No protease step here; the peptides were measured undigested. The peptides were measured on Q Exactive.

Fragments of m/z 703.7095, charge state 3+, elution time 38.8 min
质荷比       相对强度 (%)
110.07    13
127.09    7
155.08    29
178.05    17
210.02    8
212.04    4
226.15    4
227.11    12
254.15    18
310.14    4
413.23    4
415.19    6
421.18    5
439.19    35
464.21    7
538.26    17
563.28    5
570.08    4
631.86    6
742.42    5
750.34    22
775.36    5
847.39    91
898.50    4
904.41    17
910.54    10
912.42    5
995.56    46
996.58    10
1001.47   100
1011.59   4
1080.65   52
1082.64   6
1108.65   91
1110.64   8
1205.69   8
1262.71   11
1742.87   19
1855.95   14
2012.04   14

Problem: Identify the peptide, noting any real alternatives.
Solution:
- PGVLSSRQLGLPGPPDVPDHA	firm, 99%

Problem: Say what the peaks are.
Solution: 1001.47 -> y10, 1108.65 -> b11, 847.39 -> y8, 1080.65 -> a11, 995.56 -> b10, 439.19 -> y4, 155.08 -> b2, 750.34 -> y7, 1742.87 -> y17, 254.15 -> b3, 538.26 -> y5, 904.41 -> y9, 1855.95 -> y18, 2012.04 -> y20, 110.07 -> imm H, 227.11 -> y2, 1262.71 -> b13, 1205.69 -> b12, 127.09 -> a2, 464.21 -> internal PGPPD, 631.86 -> b13²⁺, 415.19 -> y8-H2O²⁺, 421.18 -> y4-H2O, 563.28 -> internal PGPPDV, 226.15 -> a3, 310.14 -> internal PPD, 413.23 -> b8²⁺

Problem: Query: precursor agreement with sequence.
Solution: The calculated m/z equals 703.7078; accordingly, the error equals +2.5 ppm.